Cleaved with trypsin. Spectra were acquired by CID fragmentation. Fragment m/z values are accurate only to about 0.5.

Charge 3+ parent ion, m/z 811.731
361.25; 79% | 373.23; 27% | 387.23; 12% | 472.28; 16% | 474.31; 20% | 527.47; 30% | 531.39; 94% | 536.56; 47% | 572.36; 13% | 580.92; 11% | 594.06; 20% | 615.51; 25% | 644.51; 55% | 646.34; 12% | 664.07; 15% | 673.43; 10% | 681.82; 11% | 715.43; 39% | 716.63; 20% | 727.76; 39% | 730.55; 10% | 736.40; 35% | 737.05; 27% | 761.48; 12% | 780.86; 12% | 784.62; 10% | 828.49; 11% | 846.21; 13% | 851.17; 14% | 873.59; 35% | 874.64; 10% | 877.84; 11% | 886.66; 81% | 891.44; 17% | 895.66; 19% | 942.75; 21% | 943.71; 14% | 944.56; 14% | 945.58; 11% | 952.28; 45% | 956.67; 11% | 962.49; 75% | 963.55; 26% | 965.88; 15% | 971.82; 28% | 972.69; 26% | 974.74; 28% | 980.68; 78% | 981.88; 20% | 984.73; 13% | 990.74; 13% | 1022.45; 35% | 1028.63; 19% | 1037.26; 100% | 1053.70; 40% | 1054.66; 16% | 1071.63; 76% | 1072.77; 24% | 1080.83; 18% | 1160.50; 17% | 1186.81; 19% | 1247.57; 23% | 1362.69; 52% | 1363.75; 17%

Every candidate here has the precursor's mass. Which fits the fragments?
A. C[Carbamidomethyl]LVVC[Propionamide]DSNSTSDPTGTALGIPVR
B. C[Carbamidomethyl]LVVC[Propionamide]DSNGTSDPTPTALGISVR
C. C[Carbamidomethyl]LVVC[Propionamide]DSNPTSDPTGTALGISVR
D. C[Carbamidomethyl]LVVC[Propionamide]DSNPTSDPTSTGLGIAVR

C[Carbamidomethyl]LVVC[Propionamide]DSNPTSDPTGTALGISVR (C).

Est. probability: 0.85
Fragment matches: 1037.26 b20^2; 531.39 y5; 886.66 b17-H2O^2; 361.25 y3; 980.68 b19^2; 1071.63 y11; 962.49 b8; 644.51 y6; 1362.69 b12; 536.56 y11^2; 952.28 b18^2; 715.43 y7; 736.40 y15^2; 873.59 y9; 974.74 y10; 373.23 b3; 963.55 b8 isotope; 615.51 b11-H2O^2; 1072.77 y11 isotope; 1247.57 b11; 594.06 y12^2; 474.31 y4; 895.66 b17^2; 1186.81 y12; 1080.83 y21^2 or b21^2; 1160.50 b10; 1363.75 b12 isotope; 472.28 b4; 851.17 b16-H2O^2; 646.34 b5; 761.48 b6; 780.86 b14^2; 681.82 b12^2; 784.62 y16-H2O^2; 730.55 b13^2; 874.64 y9 isotope